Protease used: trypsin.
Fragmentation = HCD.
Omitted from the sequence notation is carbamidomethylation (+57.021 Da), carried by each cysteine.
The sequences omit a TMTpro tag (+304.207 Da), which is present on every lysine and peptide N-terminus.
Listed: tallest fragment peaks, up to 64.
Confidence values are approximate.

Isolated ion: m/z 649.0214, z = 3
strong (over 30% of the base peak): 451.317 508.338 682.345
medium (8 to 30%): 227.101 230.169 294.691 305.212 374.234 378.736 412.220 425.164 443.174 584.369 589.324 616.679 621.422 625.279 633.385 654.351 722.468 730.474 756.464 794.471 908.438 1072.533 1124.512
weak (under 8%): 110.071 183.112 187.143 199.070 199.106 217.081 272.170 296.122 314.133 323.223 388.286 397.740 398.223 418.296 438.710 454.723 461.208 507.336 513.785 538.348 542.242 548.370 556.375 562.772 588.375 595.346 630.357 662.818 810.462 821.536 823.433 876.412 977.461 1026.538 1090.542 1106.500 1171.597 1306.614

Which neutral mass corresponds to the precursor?
From (m/z − 1.00728) × 3 we get 1944.042 Da.

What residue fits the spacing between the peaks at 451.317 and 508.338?
Gap: 57.021 | Match: glycine (G) | Residue mass: 57.021

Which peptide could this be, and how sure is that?
S[Phospho]PLPESEVTLGK [99%]

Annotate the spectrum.
199.070 -> ES-H2O internal, 199.106 -> PE-CO internal, 217.081 -> ES internal, 227.101 -> PE internal, 296.122 -> PES-H2O internal, 305.212 -> cleaved tag, 314.133 -> PES internal, 443.174 -> PESE internal, 451.317 -> y1, 508.338 -> y2, 542.242 -> PESEV internal, 584.369 -> b3-H3PO4, 621.422 -> y3, 654.351 -> a3, 682.345 -> b3, 722.468 -> y4, 810.462 -> b5-H3PO4, 821.536 -> y5, 908.438 -> b5, 977.461 -> b6-H2O, 1026.538 -> b7-H3PO4, 1106.500 -> b7-H2O, 1124.512 -> b7, 1306.614 -> b9-H2O

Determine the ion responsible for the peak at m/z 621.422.
The m/z 621.422 peak is y3, meaning the last 3 residues (LGK), charge 1+.

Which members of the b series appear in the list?
b3, b5 and b7.